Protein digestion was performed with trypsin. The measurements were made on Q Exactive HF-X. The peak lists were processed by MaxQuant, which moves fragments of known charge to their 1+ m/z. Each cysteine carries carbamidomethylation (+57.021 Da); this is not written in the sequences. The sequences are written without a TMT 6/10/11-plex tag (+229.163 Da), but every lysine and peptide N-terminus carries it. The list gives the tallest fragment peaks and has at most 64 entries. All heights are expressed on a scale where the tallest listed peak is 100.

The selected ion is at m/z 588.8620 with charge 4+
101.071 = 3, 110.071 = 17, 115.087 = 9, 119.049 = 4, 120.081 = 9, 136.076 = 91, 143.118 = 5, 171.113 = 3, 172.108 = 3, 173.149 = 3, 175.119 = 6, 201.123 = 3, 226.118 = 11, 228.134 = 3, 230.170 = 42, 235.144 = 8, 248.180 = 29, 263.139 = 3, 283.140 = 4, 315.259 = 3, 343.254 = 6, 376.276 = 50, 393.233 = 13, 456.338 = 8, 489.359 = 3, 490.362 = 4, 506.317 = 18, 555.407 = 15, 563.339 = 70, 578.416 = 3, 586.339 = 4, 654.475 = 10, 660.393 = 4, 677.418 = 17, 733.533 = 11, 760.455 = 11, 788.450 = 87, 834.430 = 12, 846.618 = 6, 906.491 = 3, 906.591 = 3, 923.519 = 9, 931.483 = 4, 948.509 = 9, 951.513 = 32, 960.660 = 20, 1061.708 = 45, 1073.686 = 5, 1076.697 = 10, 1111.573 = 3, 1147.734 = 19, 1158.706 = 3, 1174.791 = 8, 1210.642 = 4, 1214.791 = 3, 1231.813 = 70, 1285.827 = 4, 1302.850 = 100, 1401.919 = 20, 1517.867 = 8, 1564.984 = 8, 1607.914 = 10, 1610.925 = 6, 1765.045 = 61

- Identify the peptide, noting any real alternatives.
  1. YLGPQYVAGITNLKK (confident, 99%)

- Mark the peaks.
  376.28 (y1+) | 733.53 (y2+) | 846.62 (y3+) | 960.66 (y4+) | 1061.71 (y5+) | 1174.79 (y6+) | 1231.81 (y7+) | 1302.85 (y8+) | 1401.92 (y9+) | 1564.98 (y10+) | 393.23 (b1+) | 506.32 (b2+) | 563.34 (b3+) | 660.39 (b4+) | 788.45 (b5+) | 951.51 (b6+) | 1214.79 (y7-NH3+) | 1285.83 (y8-NH3+) | 760.46 (a5+) | 923.52 (a6+) | 143.12 (internal LG-CO) | 171.11 (internal LG) | 226.12 (internal PQ) | 228.13 (internal NL) | 235.14 (internal YV-CO) | 263.14 (internal YV) | 283.14 (internal GPQ) | 101.07 (immonium Q) | 136.08 (immonium Y) | 230.17 (tag ion)